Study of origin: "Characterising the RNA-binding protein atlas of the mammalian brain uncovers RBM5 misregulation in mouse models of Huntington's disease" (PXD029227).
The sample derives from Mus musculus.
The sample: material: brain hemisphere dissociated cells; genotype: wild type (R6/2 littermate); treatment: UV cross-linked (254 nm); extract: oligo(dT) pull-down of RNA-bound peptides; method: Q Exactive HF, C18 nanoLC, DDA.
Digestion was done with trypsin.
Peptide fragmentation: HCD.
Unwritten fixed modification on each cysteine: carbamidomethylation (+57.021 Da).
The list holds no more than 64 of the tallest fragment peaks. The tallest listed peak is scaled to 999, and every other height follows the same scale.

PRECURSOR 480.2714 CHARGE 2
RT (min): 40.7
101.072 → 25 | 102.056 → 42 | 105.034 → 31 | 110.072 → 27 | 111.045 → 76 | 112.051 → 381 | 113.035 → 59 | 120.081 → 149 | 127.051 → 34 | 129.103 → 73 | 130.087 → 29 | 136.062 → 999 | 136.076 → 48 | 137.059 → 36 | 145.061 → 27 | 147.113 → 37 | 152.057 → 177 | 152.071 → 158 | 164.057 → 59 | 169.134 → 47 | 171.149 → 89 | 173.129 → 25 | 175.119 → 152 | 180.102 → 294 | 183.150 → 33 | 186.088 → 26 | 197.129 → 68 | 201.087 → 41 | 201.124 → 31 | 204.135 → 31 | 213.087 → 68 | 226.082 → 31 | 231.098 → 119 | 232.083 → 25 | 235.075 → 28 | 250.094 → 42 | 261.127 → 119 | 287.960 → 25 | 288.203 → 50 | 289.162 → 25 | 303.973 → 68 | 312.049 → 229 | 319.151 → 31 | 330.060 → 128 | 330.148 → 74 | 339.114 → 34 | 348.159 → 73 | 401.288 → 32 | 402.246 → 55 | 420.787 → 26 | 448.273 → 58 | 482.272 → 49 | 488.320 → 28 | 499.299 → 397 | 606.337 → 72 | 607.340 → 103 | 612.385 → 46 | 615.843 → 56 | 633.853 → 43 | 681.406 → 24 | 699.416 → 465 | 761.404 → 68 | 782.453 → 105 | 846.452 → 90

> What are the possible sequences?
IM[+15.9949]SIPNLR - 0.99

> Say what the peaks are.
699.42 y6 | 499.30 y4 | 175.12 y1 | 261.13 b2 | 782.45 y7-CH4SO | 846.45 y7 | 330.15 b3-H2O | 348.16 b3 | 197.13 b2-CH4SO | 448.27 precursor-CH4SO^2 | 402.25 y3 | 288.20 y2 | 482.27 y4-NH3 | 612.39 y5 | 681.41 y6-H2O

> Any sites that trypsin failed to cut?
None present.